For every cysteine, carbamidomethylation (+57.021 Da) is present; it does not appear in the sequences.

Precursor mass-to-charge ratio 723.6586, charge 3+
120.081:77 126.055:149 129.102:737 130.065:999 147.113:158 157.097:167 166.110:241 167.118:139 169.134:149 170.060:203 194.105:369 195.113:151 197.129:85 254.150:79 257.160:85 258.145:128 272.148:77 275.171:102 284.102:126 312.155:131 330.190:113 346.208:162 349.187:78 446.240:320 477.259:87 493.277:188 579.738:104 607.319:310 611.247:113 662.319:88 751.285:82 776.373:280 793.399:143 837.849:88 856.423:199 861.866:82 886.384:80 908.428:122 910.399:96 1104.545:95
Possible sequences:
#1 GVPPPPGPPSEPVDWNFAQK plus an iron(III) ion in place of three protons (+52.911 Da), site not determined	very likely, 90%
Protein's organism: Homo sapiens
Precursor neutral mass: 2167.954 Da
Ion assignments:
F immonium 120.081
a2 129.102
y1 147.113
b2 157.097
b3 254.150
y2-H2O 257.160
y2-NH3 258.145
y2 275.171
internal PVD 312.155
y3 346.208
internal PPPG 349.187
internal PPPPG 446.240
y4 493.277
y5 607.319
y6-NH3 776.373
y6 793.399
y7 908.428
y9 1104.545

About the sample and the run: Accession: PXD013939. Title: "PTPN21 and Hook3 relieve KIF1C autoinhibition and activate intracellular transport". Sampled organism(s): Homo sapiens. Crosslinking mass spectrometry of purified recombinant human KIF1C-GFP to probe intramolecular autoinhibitory contacts between motor domain and stalk. KIF1C was crosslinked alone at physiological salt, alone at high salt, or together with the PTPN21 FERM domain, using BS3 or EDC crosslinkers. Sample details: material: purified recombinant KIF1C-GFP; treatment: none (KIF1C alone); salt: 500 mM NaCl. Protein digestion was performed with trypsin. The instrument used was Orbitrap Fusion.